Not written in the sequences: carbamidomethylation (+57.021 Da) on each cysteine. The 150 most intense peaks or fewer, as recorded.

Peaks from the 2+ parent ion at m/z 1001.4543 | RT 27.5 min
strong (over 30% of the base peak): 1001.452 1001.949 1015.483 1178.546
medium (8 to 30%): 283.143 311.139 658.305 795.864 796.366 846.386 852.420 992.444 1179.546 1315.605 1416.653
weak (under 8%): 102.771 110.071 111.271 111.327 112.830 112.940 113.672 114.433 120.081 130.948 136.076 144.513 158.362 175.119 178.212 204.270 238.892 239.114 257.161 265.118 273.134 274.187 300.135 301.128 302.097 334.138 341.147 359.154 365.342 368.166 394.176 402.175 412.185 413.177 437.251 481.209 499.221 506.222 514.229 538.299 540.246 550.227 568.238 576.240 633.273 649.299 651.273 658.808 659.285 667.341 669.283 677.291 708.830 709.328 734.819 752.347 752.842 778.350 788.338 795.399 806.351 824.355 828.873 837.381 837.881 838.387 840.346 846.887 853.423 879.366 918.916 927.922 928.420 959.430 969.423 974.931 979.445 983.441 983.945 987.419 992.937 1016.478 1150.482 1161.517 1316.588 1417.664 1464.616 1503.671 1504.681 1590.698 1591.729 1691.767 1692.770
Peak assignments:
m/z 1001.452: precursor(2+)
m/z 1015.483: y8
m/z 1178.546: y9
m/z 1001.949: precursor(2+)+i
m/z 852.420: y7
m/z 1315.605: y10
m/z 846.386: y14(2+)
m/z 283.143: a2
m/z 992.444: precursor-H2O(2+)
m/z 658.305: y10(2+)
m/z 795.864: y13(2+)
m/z 1179.546: y9+i
m/z 796.366: a7
m/z 311.139: b2
m/z 1416.653: y11
m/z 824.355: b7
m/z 987.419: b8
m/z 927.922: y15(2+)
m/z 846.887: y14(2+)+i
m/z 538.299: y4
m/z 1016.478: y8+i
m/z 175.119: y1
m/z 992.937: precursor-H2O(2+)+i
m/z 136.076: Imm-Y
m/z 412.185: b3
m/z 959.430: a8
m/z 1316.588: y10+i
m/z 667.341: y5
m/z 1691.767: y14
m/z 806.351: b7-H2O
m/z 1150.482: b9
m/z 752.347: y12(2+)
m/z 120.081: Imm-F
m/z 481.209: b4-H2O
m/z 837.381: y14-H2O(2+)
m/z 928.420: y15(2+)+i
m/z 110.071: Imm-H
m/z 437.251: y3
m/z 649.299: y10-H2O(2+)
m/z 708.830: y11(2+)
m/z 658.808: y10(2+)+i
m/z 853.423: y7+i
m/z 394.176: b3-H2O
m/z 301.128: internal HY
m/z 274.187: y2
m/z 568.238: b5-H2O
m/z 918.916: y15-H2O(2+)
m/z 669.283: b6-H2O
m/z 837.881: y14-H2O(2+)+i
m/z 795.399: y6
m/z 1417.664: y11+i
m/z 265.118: internal YT
m/z 257.161: y2-NH3
m/z 1464.616: b12
m/z 499.221: b4
m/z 659.285: b11-H2O(2+)
m/z 402.175: internal THY
m/z 273.134: internal HY-CO
m/z 1161.517: y9-NH3
m/z 752.842: y12(2+)+i
m/z 341.147: internal QET-H2O
m/z 239.114: internal TH
m/z 1692.770: y14+i
m/z 413.177: internal SSTH
m/z 838.387: y14-H2O(2+)+2i
m/z 709.328: y11(2+)+i
m/z 359.154: internal QET
Suggested sequence: FYTSSTHYYGQETYVR
Estimated confidence: 99%
Competing matches: none found
Molecular formula: C92H124N22O29; Calculated monoisotopic mass: 2000.8905 Da; Error: +1.8 ppm; Cleavages seen: 15 of 15; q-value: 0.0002; Neutral mass: 2000.894 Da; Residues whose order the peaks leave open: none

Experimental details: Recorded for this sample: run type: standard; material: synthetic tryptic peptide pool. MS instrument: Orbitrap Fusion ETD | fragmentation: HCD. The peptides are synthetic standards.